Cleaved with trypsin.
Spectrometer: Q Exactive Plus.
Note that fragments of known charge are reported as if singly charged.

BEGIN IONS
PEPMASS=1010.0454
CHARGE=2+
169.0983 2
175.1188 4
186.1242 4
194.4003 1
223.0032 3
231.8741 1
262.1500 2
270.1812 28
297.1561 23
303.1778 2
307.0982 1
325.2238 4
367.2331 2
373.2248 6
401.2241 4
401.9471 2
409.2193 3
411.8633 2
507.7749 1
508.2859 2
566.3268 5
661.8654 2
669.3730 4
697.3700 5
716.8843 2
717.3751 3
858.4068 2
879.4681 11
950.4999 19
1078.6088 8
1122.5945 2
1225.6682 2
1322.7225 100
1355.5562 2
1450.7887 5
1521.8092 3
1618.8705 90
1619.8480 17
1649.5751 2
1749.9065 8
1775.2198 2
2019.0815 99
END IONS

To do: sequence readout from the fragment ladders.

Precursor m/z 1010.0454 at 2+ works out to 2018.076 Da neutral mass.

We read the y series from the C-terminus, starting from water plus a proton (19.018):
y1 175.1188: +156.1010 = R
y2 262.1500: +87.0312 = S
y3 409.2193: +147.0693 = F
y4 508.2859: +99.0666 = V
y ion 879.4681: +371.1822 = an open gap
y ion 950.4999: +71.0318 = A
y ion 1078.6088: +128.1089 = K
y ion 1225.6682: +147.0594 = F
y ion 1322.7225: +97.0543 = P
y ion 1450.7887: +128.0662 = Q
y ion 1521.8092: +71.0205 = A
y ion 1618.8705: +97.0613 = P
y ion 1749.9065: +131.0360 = M
From the last y ion to the whole peptide (MH+): 269.18 = a gap that may be L/I + R (this step gives no order)

Stepping through the b ions from the N-terminus, beginning from a proton (1.007):
b ion 270.1812: +269.1739 = a gap that may be L/I + R (this step gives no order)
b ion 401.2241: +131.0429 = M
b ion 697.3700: +296.1459 = an open gap

Sequence with mass gaps: (269.1739 Da)MPAQPFKA(371.1822 Da)VFSR.

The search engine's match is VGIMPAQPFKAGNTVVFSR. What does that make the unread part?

269.1739: VGI, 269.174 by calculation
371.1822: GNTV, 371.180 by calculation
The whole peptide comes to 2018.077 Da, against 2018.076 measured.

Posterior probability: 99%
Matched peaks:
  175.1188 y1
  262.1500 y2
  409.2193 y3
  508.2859 y4
  879.4681 y8
  950.4999 y9
  1078.6088 y10
  1225.6682 y11
  1322.7225 y12
  661.8654 y12 2+
  1450.7887 y13
  1521.8092 y14
  1618.8705 y15
  1749.9065 y16
  270.1812 b3
  401.2241 b4
  697.3700 b7
  716.8843 y13-H2O 2+
  717.3751 y13-NH3 2+
  373.2248 a4
  669.3730 a7
  2019.0815 precursor
  169.0983 internal PA
  297.1561 internal PAQ